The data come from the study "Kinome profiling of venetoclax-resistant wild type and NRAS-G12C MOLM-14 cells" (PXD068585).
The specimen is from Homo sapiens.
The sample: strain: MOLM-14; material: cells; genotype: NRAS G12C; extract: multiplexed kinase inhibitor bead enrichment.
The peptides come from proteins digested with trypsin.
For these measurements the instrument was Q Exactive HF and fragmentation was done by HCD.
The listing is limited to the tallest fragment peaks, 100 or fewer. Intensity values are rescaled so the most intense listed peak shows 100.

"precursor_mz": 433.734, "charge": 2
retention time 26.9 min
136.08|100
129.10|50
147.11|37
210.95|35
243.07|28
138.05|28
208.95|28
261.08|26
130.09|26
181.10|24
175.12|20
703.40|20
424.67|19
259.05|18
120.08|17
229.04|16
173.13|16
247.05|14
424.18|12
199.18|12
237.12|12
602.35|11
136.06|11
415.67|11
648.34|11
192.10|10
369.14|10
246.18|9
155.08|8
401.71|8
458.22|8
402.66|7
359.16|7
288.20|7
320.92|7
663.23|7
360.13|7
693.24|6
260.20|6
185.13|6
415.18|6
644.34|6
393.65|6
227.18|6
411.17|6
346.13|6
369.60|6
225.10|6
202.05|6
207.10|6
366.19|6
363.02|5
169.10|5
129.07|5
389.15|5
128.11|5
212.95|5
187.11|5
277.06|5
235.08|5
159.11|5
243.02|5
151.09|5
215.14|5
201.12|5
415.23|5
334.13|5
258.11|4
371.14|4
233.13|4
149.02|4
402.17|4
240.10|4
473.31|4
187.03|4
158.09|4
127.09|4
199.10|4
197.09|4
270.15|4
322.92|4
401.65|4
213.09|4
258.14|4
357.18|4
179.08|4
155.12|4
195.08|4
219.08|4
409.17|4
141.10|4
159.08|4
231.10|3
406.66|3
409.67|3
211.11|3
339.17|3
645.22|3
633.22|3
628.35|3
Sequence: YTEQVVK
Match probability: 80%
Measured neutral mass: 865.453 Da
Fragment ions: 129.10 (y1-H2O), 130.09 (y1-NH3), 136.08 (immonium Y), 147.11 (y1), 237.12 (a2), 246.18 (y2), 339.17 (internal EQV-H2O), 357.18 (internal EQV), 359.16 (internal TEQ), 458.22 (internal TEQV), 473.31 (y4), 602.35 (y5), 703.40 (y6)